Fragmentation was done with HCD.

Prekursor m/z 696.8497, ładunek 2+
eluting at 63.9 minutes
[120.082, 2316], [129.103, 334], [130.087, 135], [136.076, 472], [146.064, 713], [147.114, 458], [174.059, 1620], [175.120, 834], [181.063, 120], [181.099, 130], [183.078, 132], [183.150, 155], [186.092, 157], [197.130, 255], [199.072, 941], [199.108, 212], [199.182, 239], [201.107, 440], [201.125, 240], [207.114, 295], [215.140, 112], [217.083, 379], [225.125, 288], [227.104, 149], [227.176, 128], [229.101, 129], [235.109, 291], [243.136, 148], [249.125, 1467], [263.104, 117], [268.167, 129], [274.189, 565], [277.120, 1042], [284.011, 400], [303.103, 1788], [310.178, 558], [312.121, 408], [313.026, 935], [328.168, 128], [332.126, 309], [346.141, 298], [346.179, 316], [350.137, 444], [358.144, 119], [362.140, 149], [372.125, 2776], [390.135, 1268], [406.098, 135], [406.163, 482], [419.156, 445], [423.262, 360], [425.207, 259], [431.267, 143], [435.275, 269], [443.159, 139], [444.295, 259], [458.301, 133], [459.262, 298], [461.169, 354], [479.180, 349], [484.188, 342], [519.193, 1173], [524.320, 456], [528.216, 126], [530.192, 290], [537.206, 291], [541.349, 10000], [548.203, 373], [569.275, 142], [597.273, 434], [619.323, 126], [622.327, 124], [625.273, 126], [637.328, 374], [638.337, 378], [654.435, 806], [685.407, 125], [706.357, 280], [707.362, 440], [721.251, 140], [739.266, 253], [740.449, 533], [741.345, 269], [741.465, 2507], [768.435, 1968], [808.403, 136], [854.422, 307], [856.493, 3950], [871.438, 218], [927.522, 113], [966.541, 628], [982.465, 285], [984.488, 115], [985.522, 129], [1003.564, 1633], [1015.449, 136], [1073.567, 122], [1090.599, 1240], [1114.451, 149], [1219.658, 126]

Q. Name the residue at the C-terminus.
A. It is arginine (R).

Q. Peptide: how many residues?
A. Peptide length = 12 residues.

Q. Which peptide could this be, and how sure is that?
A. [Acetyl]-MESFDSIPGLVR, 99%

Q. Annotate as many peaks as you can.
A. [(175.120, "y1"), (274.189, "y2"), (444.295, "y4"), (541.349, "y5"), (654.435, "y6"), (741.465, "y7"), (856.493, "y8"), (1003.564, "y9"), (1090.599, "y10"), (174.059, "b1"), (303.103, "b2"), (390.135, "b3"), (537.206, "b4"), (739.266, "b6"), (524.320, "y5-NH3"), (1073.567, "y10-NH3"), (372.125, "b3-H2O"), (519.193, "b4-H2O"), (721.251, "b6-H2O"), (146.064, "a1"), (362.140, "a3"), (199.072, "internal ES-H2O"), (201.125, "internal SI"), (207.114, "internal SF-CO"), (217.083, "internal ES"), (235.109, "internal SF"), (263.104, "internal FD"), (268.167, "internal IPG"), (332.126, "internal SFD-H2O"), (350.137, "internal SFD"), (479.180, "internal ESFD"), (120.082, "immonium F")]

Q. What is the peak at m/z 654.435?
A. m/z 654.435 represents y6, namely the last 6 residues (IPGLVR), charge 1+.

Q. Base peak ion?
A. The ion at m/z 541.349 is y5, corresponding to the last 5 residues (PGLVR), charge 1+.

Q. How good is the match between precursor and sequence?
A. The m/z calculates to 696.8450, so the error is +6.7 ppm.

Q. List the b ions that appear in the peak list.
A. b1, b2, b3, b4 and b6.